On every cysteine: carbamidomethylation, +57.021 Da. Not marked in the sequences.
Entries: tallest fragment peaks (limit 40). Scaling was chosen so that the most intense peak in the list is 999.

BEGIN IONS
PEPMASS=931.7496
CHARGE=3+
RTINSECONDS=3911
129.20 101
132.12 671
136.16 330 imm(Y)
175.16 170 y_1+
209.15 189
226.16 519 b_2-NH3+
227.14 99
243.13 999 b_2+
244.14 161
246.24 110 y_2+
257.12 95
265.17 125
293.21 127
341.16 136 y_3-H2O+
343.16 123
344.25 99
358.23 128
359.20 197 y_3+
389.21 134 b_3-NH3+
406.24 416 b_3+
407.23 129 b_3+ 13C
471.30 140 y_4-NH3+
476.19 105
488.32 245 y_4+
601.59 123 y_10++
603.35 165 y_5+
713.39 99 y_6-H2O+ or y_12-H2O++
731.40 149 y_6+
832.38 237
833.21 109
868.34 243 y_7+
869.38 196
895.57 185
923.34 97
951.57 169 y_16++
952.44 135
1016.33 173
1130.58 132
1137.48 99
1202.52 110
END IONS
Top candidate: NQYETGAQLTDEEIDAM[Oxidation]HQDELAR (confidence 90%)
Mods: oxidation on M17 | Molecular formula: C114H177N33O47S | Theoretical neutral mass: 2792.2195 Da | Intensity explained: 56% | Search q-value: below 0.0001

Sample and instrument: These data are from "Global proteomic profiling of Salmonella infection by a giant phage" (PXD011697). Organism: Salmonella phage SPN3US. Protease: trypsin. Acquisition instrument: Orbitrap Fusion Lumos. Expect fragment mass errors of up to 0.5 m/z.